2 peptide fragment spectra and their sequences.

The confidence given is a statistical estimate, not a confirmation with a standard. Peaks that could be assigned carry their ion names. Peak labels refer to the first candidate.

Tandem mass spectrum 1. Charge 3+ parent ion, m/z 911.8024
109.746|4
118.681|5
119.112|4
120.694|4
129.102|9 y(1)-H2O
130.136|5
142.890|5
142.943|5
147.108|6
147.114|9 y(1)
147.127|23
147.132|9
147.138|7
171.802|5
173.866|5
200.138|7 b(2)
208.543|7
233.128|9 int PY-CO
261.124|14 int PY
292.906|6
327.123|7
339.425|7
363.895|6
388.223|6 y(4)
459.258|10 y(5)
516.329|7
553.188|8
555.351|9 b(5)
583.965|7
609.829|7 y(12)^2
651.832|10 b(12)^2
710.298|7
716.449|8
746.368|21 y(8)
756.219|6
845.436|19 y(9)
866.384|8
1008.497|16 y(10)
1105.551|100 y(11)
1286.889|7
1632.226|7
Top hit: AKIELSSTQQTDVNLPYVTADASGPK - 0.90
Modified residues: none
Molecular formula: C118H193N31O43
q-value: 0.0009
Observed mass: 2732.385 Da

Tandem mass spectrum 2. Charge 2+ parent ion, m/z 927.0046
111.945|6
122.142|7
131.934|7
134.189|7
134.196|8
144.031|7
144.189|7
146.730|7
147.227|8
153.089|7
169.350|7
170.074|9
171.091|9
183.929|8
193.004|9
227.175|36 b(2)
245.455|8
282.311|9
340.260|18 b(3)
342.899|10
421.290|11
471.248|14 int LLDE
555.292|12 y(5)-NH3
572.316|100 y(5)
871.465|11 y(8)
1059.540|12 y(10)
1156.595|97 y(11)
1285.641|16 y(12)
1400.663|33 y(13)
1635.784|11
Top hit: LLLLDEPTSALDPQTAR - 0.99
Modified residues: none
Molecular formula: C81H137N21O28
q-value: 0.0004
Observed mass: 1851.995 Da

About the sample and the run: Digestion protease: trypsin.